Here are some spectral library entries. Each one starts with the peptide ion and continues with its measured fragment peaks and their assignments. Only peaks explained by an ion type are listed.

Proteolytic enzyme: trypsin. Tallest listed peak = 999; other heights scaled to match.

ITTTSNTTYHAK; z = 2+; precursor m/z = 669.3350
86.097 / 460 = immonium L/I
187.144 / 614 = a2
197.126 / 462 = b2-H2O
215.142 / 614 = b2
218.150 / 384 = y2
355.209 / 845 = y3
518.273 / 539 = y4
562.282 / 404 = y10^2
612.794 / 307 = y11^2
619.322 / 460 = y5
720.378 / 539 = y6
817.371 / 462 = y7-NH3
834.415 / 999 = y7
904.420 / 558 = y8-NH3
921.430 / 997 = y8
1004.486 / 307 = y9-H2O
1022.502 / 384 = y9
1105.527 / 308 = y10-H2O
1123.533 / 537 = y10
1224.569 / 308 = y11
ID confidence: confident, 99%

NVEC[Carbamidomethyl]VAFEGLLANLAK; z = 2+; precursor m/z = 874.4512
331.225 / 231 = y3
343.152 / 795 = b3
428.244 / 133 = y4-NH3
445.270 / 505 = y4
503.184 / 399 = b4
516.308 / 797 = y5
629.390 / 400 = y6
742.474 / 103 = y7
799.503 / 824 = y8
928.544 / 549 = y9
1075.624 / 999 = y10
1146.642 / 613 = y11
1245.723 / 425 = y12
1405.764 / 307 = y13
ID confidence: confident, 99%